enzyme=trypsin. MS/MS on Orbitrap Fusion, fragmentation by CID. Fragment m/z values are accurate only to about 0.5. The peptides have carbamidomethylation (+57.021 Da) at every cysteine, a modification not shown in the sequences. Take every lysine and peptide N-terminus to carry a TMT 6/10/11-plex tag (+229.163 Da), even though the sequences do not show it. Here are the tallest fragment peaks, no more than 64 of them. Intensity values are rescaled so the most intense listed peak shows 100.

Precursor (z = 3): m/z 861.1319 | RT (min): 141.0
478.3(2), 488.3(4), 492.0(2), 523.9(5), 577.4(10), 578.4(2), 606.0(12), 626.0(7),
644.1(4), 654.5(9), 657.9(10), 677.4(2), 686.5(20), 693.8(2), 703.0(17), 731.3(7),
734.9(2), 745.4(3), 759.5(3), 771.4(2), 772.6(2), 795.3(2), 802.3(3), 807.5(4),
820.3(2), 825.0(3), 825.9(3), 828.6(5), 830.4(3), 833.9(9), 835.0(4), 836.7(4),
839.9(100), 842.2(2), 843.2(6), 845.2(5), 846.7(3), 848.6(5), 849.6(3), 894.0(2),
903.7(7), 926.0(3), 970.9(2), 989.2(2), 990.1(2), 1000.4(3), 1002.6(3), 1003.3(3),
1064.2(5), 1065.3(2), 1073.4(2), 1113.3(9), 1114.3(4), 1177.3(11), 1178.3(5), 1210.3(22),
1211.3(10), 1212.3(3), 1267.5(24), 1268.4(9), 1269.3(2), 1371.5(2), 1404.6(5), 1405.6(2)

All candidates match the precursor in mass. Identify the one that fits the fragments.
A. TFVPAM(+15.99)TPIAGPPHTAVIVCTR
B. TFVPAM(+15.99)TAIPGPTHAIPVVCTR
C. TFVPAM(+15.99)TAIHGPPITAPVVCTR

Best fit: C
How many b and y ions does each candidate match? 9 for A, 17 for B and 25 for C.

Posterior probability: 99%
Peak assignments: 577.4 -> b3 | 578.4 -> b3 13C | 606.0 -> y11 2+ | 657.9 -> b10 2+ | 686.5 -> b11 2+ | 703.0 -> y13 2+ | 731.3 -> y6 | 734.9 -> b12 2+ | 745.4 -> b5 | 759.5 -> y14 2+ | 802.3 -> y7 | 839.9 -> b14 2+ | 926.0 -> b16 2+ | 1073.4 -> b19 2+ | 1113.3 -> y10 | 1114.3 -> y10 13C | 1177.3 -> b9 | 1178.3 -> b9 13C | 1210.3 -> y11 | 1211.3 -> y11 13C | 1267.5 -> y12 | 1268.4 -> y12 13C | 1371.5 -> b11 | 1404.6 -> y13 | 1405.6 -> y13 13C